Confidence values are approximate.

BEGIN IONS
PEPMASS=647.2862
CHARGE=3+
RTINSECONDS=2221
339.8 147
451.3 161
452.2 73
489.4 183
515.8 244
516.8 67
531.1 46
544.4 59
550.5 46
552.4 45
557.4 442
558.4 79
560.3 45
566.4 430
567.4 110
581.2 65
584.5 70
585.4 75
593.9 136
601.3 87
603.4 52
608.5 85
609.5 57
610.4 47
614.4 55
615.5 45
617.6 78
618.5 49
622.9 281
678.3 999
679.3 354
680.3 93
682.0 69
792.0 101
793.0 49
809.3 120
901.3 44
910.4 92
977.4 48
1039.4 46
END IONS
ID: HRYPSMEETMPENYR
Est. probability: 0.99
PTMs: none
Elemental formula: C82H122N24O27S2
Calculated mass: 1938.8353 Da
Cleavages seen: 5 of 14
Precursor neutral mass: 1938.837 Da
Residues the ladder does not order: H1-E7, E12-R15
Ion assignments: 581.2 is y(4), 678.3 is y(5), 339.8 is y(5)²⁺, 809.3 is y(6), 910.4 is y(7), 1039.4 is y(8), 901.3 is b(7), 451.3 is b(7)²⁺, 515.8 is b(8)²⁺, 566.4 is b(9)²⁺, 557.4 is b(9)-H2O²⁺, 622.9 is b(10)-H2O²⁺, 679.3 is y(5) isotope

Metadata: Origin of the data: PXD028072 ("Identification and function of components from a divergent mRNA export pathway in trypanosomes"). The sample was prepared from Trypanosoma cruzi Dm28c. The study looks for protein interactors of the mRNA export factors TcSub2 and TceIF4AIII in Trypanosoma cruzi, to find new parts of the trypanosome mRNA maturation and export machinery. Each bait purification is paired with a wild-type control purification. Affinity-purified proteins were run into 4–12% NuPAGE gel, silver-stained, excised and digested in-gel with trypsin; peptides were analysed by nano LC-MS/MS on C18 with an Orbitrap (data-dependent CID). Sample conditions: strain: Dm28c; treatment: pull-down bait TcSub2. Digestion of the proteins employed trypsin. Instrument = LTQ Orbitrap XL ETD. Expect fragment mass errors of up to 0.5 m/z.